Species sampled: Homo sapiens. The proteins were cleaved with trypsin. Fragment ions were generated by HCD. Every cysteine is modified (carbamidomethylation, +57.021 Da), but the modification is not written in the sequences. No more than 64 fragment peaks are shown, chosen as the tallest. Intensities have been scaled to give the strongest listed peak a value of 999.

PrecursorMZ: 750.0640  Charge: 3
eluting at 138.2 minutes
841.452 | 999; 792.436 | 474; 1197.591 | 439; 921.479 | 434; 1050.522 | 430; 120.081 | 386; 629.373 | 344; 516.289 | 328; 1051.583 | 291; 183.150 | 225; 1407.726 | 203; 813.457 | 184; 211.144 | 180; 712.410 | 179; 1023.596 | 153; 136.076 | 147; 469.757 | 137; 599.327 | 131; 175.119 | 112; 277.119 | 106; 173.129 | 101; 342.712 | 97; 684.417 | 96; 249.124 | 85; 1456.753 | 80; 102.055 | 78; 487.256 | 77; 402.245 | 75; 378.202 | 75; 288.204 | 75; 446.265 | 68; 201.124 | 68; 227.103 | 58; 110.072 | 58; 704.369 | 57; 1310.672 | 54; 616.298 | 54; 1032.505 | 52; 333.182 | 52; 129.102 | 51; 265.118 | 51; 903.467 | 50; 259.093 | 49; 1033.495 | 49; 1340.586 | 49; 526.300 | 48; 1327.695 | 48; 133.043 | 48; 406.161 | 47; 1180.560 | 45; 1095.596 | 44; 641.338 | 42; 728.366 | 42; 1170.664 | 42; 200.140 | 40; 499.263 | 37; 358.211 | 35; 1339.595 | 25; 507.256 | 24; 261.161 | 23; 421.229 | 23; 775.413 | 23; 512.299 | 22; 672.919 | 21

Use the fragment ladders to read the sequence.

Precursor m/z 750.0640, charge 3+, neutral mass 2247.170 Da.

From the C-terminus, the y series, with water plus one proton (19.018) as its origin:
y1 175.119: +156.101 = R
y2 288.204: +113.085 = L/I
y3 402.245: +114.041 = N
y4 516.289: +114.044 = N
y5 629.373: +113.084 = L/I
y6 792.436: +163.063 = Y
y7 921.479: +129.043 = perhaps E
y8 1050.522: +129.043 = E
y9 1197.591: +147.069 = F
y10 1310.672: +113.081 = L/I
y11 1407.726: +97.054 = P
Spacing between the final y ion and MH+: 840.45 = unidentified residues

b ions, from the N-terminus, starting at a proton (1.007):
b2 201.124: +200.117 = perhaps L/I + S, or T + V (order unknown)
b ion 599.327: +398.203 = unidentified residues
b ion 712.410: +113.083 = L/I
b ion 841.452: +129.042 = E
b ion 1051.583: +210.131 = perhaps L/I + P (order unknown)
b ion 1327.695: +276.112 = perhaps E + F (order unknown)
b ion 1456.753: +129.058 = perhaps E

So far the sequence reads (200.117 Da)(398.203 Da)LEPLFE(129.058 Da)YLNNLR, with masses in place of the unread parts. Mass does not tell L from I, so L stands for either.

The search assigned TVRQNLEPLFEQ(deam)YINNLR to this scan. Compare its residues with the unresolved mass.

TV accounts for the 200.117 gap (calc. 200.116).
RQN accounts for the 398.203 gap (calc. 398.203).
Q(deam) accounts for the 129.058 gap (calc. 129.043).
Its calculated mass is 2247.165 Da, and the precursor gives 2247.170.

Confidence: 0.99
Fragment assignments: 841.452 -> b7; 792.436 -> y6; 1197.591 -> y9; 921.479 -> y7; 1050.522 -> y8; 120.081 -> F immonium; 629.373 -> y5; 516.289 -> y4; 1051.583 -> b9; 183.150 -> int. PL-28; 1407.726 -> y11; 813.457 -> a7; 211.144 -> int. PL; 712.410 -> b6; 1023.596 -> a9; 136.076 -> Y immonium; 469.757 -> b8^2+; 599.327 -> b5; 175.119 -> y1; 277.119 -> int. FE; 173.129 -> a2; 684.417 -> a6; 249.124 -> int. FE-28; 1456.753 -> b12; 102.055 -> E immonium; 487.256 -> int. EPLF; 402.245 -> y3; 288.204 -> y2; 201.124 -> b2; 227.103 -> int. EP; 704.369 -> y11^2+; 1310.672 -> y10; 616.298 -> int. PLFEQ(deam); 1032.505 -> y8-18; 259.093 -> int. EQ(deam); 1033.495 -> y8-17; 526.300 -> b9^2+; 1327.695 -> b11; 406.161 -> int. FEQ(deam); 1180.560 -> y9-17; 499.263 -> y4-17; 358.211 -> int. PLF; 261.161 -> int. LF; 421.229 -> b7^2+; 775.413 -> y6-17